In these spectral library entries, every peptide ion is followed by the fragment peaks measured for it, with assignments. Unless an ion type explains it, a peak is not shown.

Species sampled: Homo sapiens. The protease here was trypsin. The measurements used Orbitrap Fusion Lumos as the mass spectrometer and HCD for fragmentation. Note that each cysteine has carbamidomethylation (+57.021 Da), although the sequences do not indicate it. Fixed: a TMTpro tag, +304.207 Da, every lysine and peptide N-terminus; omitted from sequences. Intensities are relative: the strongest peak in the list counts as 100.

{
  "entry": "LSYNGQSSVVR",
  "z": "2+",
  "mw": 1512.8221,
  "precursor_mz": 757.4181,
  "peaks": [[158.092, 6.13, "y1-NH3"], [175.119, 63.96, "y1"], [257.161, 14.85, "y2-NH3"], [274.187, 7.27, "y2"], [305.214, 23.60, "whole tag"], [390.304, 27.50, "a1"], [418.299, 59.21, "b1"], [460.288, 6.93, "y4"], [505.331, 31.29, "b2"], [547.320, 11.45, "y5"], [668.395, 20.02, "b3"], [732.400, 21.57, "y7"], [748.412, 37.27, "p-H2O++"], [782.436, 23.00, "b4"], [829.416, 10.50, "y8-NH3"], [839.457, 7.42, "b5"], [846.442, 19.12, "y8"], [967.516, 14.93, "b6"], [1009.505, 25.29, "y9"], [1054.545, 9.23, "b7"], [1079.511, 6.42, "y10-NH3"], [1096.536, 100.00, "y10"], [1123.568, 15.46, "b8-H2O"], [1141.579, 15.98, "b8"], [1222.636, 7.04, "b9-H2O"], [1240.648, 17.13, "b9"]]
}
Assignment confidence: 99%

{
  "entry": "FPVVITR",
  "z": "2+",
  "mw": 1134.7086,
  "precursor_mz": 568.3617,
  "peaks": [[120.081, 6.75, "immonium F"], [158.092, 9.70, "y1-NH3"], [175.119, 97.22, "y1"], [259.140, 30.77, "y2-NH3"], [276.166, 12.49, "y2"], [296.197, 37.73, "internal PVV"], [305.214, 14.36, "whole tag"], [372.223, 12.88, "y3-NH3"], [389.250, 8.77, "y3"], [409.281, 18.22, "internal PVVI"], [424.288, 30.36, "a1"], [452.283, 87.42, "b1"], [488.319, 8.16, "y4"], [620.410, 5.45, "a3"], [648.404, 79.48, "b3"], [667.415, 13.25, "y6-NH3"], [684.440, 100.00, "y6"], [747.473, 74.28, "b4"], [860.557, 20.97, "b5"]]
}
Assignment confidence: 98%

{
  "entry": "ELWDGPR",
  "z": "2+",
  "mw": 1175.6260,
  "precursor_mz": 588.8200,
  "peaks": [[158.093, 2.24, "y1-NH3"], [159.092, 5.10, "immonium W"], [175.119, 14.52, "y1"], [255.145, 5.40, "y2-NH3"], [272.173, 3.53, "y2"], [305.215, 2.58, "whole tag"], [312.167, 8.13, "y3-NH3"], [329.193, 100.00, "y3"], [427.194, 2.27, "y4-NH3"], [434.258, 9.72, "b1"], [547.342, 6.60, "b2"], [733.421, 2.28, "b3"], [743.386, 2.78, "y6"], [848.448, 13.76, "b4"], [905.469, 1.95, "b5"]]
}
Assignment confidence: 99%